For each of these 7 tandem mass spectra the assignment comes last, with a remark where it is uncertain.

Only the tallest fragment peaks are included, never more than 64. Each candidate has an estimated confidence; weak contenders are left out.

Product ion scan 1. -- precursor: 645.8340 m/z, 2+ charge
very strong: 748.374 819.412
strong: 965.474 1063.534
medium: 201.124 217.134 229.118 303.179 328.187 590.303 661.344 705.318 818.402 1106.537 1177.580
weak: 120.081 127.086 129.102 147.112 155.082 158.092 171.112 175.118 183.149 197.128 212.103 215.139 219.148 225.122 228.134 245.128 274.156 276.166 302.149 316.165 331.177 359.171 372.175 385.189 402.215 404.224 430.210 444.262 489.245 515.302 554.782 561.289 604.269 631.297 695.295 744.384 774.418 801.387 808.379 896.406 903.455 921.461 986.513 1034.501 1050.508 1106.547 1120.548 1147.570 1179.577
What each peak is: 175.12 -> y1+ +R | 276.17 -> y2+ +T | 404.22 -> y3+ +Q | 590.30 -> y4+ +W | 661.34 -> y5+ +A | 748.37 -> y6+ +S | 819.41 -> y7+ +A | 1063.53 -> y9+ +PF | 1120.55 -> y10+ +G | 1177.58 -> y11+ +G | 171.11 -> b2+ +LG | 228.13 -> b3+ +G | 158.09 -> y1-NH3+ | 127.09 -> internal GP-CO | 155.08 -> internal GP | 212.10 -> internal GGP | 217.13 -> internal PF-CO | 245.13 -> internal PF | 302.15 -> internal GPF | 316.17 -> internal PFA | 359.17 -> internal GGPF | 120.08 -> immonium F
Putative IDs:
1) LGGPFASAWQTR (confidence 0.99)

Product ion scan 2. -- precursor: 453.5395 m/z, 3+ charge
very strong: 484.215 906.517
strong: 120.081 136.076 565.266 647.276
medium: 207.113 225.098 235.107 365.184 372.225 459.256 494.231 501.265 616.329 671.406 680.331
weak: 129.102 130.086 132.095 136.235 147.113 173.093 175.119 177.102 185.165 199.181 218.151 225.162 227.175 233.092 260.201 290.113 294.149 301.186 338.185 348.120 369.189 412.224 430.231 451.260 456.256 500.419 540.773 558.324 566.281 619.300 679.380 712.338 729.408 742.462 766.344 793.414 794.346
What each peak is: 147.11 -> y1+ +K | 218.15 -> y2+ +A | 365.18 -> y3+ +M[Oxidation] | 494.23 -> y4+ +E | 565.27 -> y5+ +A | 712.34 -> y6+ +F | 369.19 -> b3+ +RPD | 484.22 -> b4+ +D | 647.28 -> b5+ +Y | 794.35 -> b6+ +F | 129.10 -> y1-H2O+ | 130.09 -> y1-NH3+ | 301.19 -> y3-CH4SO+ | 430.23 -> y4-CH4SO+ | 501.27 -> y5-CH4SO+ | 348.12 -> internal AEM[Oxidation] | 120.08 -> immonium F | 136.08 -> immonium Y
Putative IDs:
1) RPDDYFAEM[Oxidation]AK (confidence 0.99)

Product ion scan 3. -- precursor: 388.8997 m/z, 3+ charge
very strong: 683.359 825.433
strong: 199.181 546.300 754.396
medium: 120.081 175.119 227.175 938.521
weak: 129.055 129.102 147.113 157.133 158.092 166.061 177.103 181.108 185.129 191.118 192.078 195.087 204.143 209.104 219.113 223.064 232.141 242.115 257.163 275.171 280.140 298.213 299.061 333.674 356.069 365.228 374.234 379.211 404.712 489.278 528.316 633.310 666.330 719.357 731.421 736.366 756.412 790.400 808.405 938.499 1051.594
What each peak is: 175.12 -> y1+ +R | 489.28 -> y4+ +NSL | 546.30 -> y5+ +G | 683.36 -> y6+ +H | 754.40 -> y7+ +A | 825.43 -> y8+ +A | 938.52 -> y9+ +I | 1051.59 -> y10+ +I | 227.18 -> b2+ +II | 158.09 -> y1-NH3+ | 666.33 -> y6-NH3+ | 333.67 -> y6-NH3++ | 808.41 -> y8-NH3+ | 199.18 -> a2+ | 157.13 -> internal IA-CO | 181.11 -> internal AH-CO | 185.13 -> internal IA | 195.09 -> internal HG | 209.10 -> internal AH | 280.14 -> internal AAH | 298.21 -> internal IIA
Putative IDs:
1) IIIAAHGNSLR (confidence 0.50)
2) ILIAAHGNSLR (confidence 0.50)
Mass alone cannot separate the I and L versions.

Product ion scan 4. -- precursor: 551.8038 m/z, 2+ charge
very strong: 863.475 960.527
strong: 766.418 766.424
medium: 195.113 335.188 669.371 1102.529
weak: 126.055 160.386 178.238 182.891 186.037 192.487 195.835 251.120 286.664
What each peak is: 286.66 -> y6++ | 669.37 -> y7+ +P | 335.19 -> y7++ | 766.42 -> y8+ +P | 863.48 -> y9+ +P | 960.53 -> y10+ +P | 195.11 -> internal PP
Putative IDs:
1) AAPPPPPASAAR (confidence 0.90)

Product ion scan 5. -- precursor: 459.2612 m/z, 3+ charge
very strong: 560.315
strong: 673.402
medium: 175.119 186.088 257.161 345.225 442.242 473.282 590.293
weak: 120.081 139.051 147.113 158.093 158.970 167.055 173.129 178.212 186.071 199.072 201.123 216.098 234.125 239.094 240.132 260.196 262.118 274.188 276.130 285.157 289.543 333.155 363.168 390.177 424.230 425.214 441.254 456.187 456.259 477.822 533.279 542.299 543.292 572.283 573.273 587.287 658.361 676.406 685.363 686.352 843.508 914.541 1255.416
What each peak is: 175.12 -> y1+ +R | 345.23 -> y3+ +GL | 473.28 -> y4+ +Q | 560.32 -> y5+ +S | 673.40 -> y6+ +I | 843.51 -> y8+ +GI | 914.54 -> y9+ +A | 201.12 -> b2+ +VT | 533.28 -> b5+ +NFA | 590.29 -> b6+ +G | 158.09 -> y1-NH3+ | 456.26 -> y4-NH3+ | 542.30 -> y5-H2O+ | 543.29 -> y5-NH3+ | 572.28 -> b6-H2O+ | 573.27 -> b6-NH3+ | 685.36 -> b7-H2O+ | 686.35 -> b7-NH3+ | 173.13 -> a2+ | 186.09 -> internal QG | 216.10 -> internal TN | 234.13 -> internal NF-CO | 262.12 -> internal NF | 333.16 -> internal NFA | 363.17 -> internal TNF | 390.18 -> internal NFAG | 120.08 -> immonium F
Putative IDs:
1) VTNFAGIISQGLR (confidence 0.99)

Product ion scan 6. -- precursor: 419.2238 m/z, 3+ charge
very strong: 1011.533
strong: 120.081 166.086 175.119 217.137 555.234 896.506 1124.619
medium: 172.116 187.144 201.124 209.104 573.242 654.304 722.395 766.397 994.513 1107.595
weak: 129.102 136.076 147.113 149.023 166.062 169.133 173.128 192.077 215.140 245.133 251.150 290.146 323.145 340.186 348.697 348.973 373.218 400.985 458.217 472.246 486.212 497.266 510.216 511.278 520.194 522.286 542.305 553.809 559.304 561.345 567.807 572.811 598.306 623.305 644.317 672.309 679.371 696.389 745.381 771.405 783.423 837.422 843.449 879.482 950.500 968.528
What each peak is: 175.12 -> y1+ +R | 290.15 -> y2+ +D | 696.39 -> y5+ +HIR | 348.70 -> y5++ | 783.42 -> y6+ +S | 896.51 -> y7+ +L | 1011.53 -> y8+ +D | 1124.62 -> y9+ +L | 245.13 -> b2+ +ML | 542.31 -> y4-NH3+ | 679.37 -> y5-NH3+ | 340.19 -> y5-NH3++ | 766.40 -> y6-NH3+ | 879.48 -> y7-NH3+ | 994.51 -> y8-NH3+ | 497.27 -> y8-H2O++ | 1107.60 -> y9-NH3+ | 553.81 -> y9-H2O++ | 217.14 -> a2+ | 173.13 -> internal LS-CO | 201.12 -> internal LS | 251.15 -> internal HI
Putative IDs:
1) MLDLSHIRDR (confidence 0.99)

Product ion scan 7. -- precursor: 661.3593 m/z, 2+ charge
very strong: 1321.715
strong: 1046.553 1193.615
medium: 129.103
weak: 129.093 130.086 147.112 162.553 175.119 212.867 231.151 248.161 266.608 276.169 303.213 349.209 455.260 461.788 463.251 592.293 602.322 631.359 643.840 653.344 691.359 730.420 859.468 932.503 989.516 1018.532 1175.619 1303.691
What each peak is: 147.11 -> y1+ +K | 248.16 -> y2+ +T | 349.21 -> y3+ +T | 463.25 -> y4+ +N | 592.29 -> y5+ +E | 691.36 -> y6+ +V | 932.50 -> y9+ +GAI | 989.52 -> y10+ +G | 1046.55 -> y11+ +G | 1193.62 -> y12+ +F | 276.17 -> b2+ +KF | 631.36 -> b7+ | 730.42 -> b8+ +V | 859.47 -> b9+ +E | 1175.62 -> b12+ +NTT | 129.10 -> y1-H2O+ | 130.09 -> y1-NH3+ | 1321.72 -> precursor+
Putative IDs:
1) KFGGGAIVENTTK (confidence 0.99)

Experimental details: The study's record names Spodoptera frugiperda and Trichoplusia ni. Digested with trypsin. Fragment peaks have been charge-reduced to 1+ wherever their charge could be determined.